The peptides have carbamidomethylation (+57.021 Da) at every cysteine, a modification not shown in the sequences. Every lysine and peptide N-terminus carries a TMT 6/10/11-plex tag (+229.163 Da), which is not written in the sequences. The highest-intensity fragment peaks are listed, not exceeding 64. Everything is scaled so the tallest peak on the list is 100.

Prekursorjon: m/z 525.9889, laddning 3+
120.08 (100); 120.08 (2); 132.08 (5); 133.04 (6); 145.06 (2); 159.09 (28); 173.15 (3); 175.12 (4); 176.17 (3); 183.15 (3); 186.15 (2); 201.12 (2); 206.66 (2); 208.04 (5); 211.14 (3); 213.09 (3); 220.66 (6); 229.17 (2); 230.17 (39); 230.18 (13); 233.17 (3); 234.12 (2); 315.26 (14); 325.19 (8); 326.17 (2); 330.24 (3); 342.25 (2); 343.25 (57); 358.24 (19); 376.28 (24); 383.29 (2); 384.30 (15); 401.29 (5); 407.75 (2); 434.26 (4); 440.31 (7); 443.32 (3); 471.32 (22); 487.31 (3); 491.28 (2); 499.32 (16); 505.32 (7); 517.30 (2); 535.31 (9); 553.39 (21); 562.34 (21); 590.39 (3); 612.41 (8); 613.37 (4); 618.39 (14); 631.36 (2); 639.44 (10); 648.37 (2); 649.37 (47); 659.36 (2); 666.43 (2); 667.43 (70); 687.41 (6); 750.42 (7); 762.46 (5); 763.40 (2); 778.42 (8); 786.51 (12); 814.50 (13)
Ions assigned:
y1 +K	376.28
y2 +E	505.32
y3 +G	562.34
y4 +S	649.37
y4^2	325.19
y5 +L	762.46
b1 +L	343.25
b2 +P	440.31
b3 +L	553.39
b4 +N	667.43
b5 +F	814.50
y2-H2O	487.31
y4-H2O	631.36
a1	315.26
a4	639.44
a5	786.51
int(SG)	145.06
int(PL-CO)	183.15
int(LS)	201.12
int(PL)	211.14
immonium F	120.08
whole tag	230.17
Sequences that fit:
1. LPLNFLSGEK | firm
Theoretical neutral mass: 1574.9438 Da
Mass error: +0.7 ppm
Bond coverage: 9 of 9
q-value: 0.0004
Protein's organism: Homo sapiens

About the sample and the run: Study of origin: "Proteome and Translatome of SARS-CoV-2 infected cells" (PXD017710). Sampled organism(s): Homo sapiens. Human cells were infected with SARS-CoV-2 and their proteome and translatome were profiled at 2, 6, 10 and 24 hours after infection. Samples were multiplexed with TMT labelling, with a bridge channel of control sample, and the pooled multiplex was fractionated by high-pH reversed-phase chromatography. Experimental condition: run type: fraction series; material: cells; fraction: 7. The digestion used trypsin. Spectra were acquired by HCD fragmentation; the instrument was Q Exactive HF.